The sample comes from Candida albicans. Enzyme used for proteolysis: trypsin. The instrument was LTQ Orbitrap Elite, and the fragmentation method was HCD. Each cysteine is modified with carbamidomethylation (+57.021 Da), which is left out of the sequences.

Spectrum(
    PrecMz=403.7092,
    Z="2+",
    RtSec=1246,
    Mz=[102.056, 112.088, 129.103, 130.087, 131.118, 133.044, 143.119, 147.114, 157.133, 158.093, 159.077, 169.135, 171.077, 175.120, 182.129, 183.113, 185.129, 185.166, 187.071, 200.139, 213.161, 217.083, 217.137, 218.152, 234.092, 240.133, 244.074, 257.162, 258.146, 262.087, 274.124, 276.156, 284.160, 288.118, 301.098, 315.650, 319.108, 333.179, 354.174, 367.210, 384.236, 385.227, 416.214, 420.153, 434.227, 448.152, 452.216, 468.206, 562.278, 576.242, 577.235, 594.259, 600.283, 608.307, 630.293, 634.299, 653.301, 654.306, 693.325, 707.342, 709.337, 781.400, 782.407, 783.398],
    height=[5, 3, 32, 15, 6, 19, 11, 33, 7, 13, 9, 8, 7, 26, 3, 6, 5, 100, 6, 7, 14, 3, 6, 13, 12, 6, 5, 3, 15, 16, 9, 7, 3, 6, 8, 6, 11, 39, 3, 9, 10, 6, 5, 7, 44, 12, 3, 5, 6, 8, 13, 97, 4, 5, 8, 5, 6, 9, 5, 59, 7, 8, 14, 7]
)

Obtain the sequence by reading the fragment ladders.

Given a precursor m/z of 403.7092 and a charge of 2+, the neutral mass equals 805.404 Da.

For the y series, read from the C-terminus and start from water plus a proton (19.018):
y1 147.114: +128.096 = K
y2 276.156: +129.042 = E
y3 333.179: +57.023 = G
y4 434.227: +101.048 = T
y5 594.259: +160.032 = C(+57.02)
y6 707.342: +113.083 = L/I
End of the y ladder to MH+: 99.07 = V

So the match is VLCTGEK, and its mass works out to 805.400 Da. Note that the steps do not separate L from I.

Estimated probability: 99%
Identified fragments: y1 = 147.114, y2 = 276.156, y3 = 333.179, y4 = 434.227, y5 = 594.259, y6 = 707.342, y6^2 = 354.174, b2 = 213.161, y1-H2O = 129.103, y1-NH3 = 130.087, y2-H2O = 258.146, y4-H2O = 416.214, y5-H2O = 576.242, y5-NH3 = 577.235, a2 = 185.166, internal-TG = 159.077, internal-GE = 187.071, internal-CT-CO = 234.092, internal-CT-H2O = 244.074, internal-CT = 262.087, internal-LC = 274.124, internal-CTG-H2O = 301.098, internal-CTG = 319.108, internal-CTGE = 448.152, Imm-E = 102.056, Imm-C(cam) = 133.044